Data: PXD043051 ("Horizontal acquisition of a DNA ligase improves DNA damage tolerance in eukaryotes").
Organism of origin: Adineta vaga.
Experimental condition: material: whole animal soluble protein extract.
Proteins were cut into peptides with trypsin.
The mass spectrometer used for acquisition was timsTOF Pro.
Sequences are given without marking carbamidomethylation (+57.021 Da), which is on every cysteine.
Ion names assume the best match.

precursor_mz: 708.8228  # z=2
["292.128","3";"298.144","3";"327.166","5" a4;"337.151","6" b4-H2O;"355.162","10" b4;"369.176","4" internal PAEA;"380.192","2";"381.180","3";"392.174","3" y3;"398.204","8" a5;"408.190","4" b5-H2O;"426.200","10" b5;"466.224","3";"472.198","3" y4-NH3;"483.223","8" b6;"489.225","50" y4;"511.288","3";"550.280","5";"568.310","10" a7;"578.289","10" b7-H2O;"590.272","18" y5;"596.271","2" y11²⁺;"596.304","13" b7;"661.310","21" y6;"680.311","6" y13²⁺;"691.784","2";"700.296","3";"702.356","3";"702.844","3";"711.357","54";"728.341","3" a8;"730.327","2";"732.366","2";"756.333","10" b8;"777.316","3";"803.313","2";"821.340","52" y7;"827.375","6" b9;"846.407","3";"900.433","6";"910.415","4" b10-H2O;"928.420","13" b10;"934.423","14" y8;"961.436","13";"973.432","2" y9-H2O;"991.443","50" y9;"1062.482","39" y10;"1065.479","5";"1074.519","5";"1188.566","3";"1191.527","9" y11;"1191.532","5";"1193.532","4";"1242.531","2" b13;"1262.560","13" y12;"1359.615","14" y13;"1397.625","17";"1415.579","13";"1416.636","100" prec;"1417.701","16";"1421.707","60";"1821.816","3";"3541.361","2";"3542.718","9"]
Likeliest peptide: GPAEAGLCATPGCR (confidence 0.35) / GPAEAGLCTAPGCR (confidence 0.35)
The peaks leave doubt about the order of one residue pair.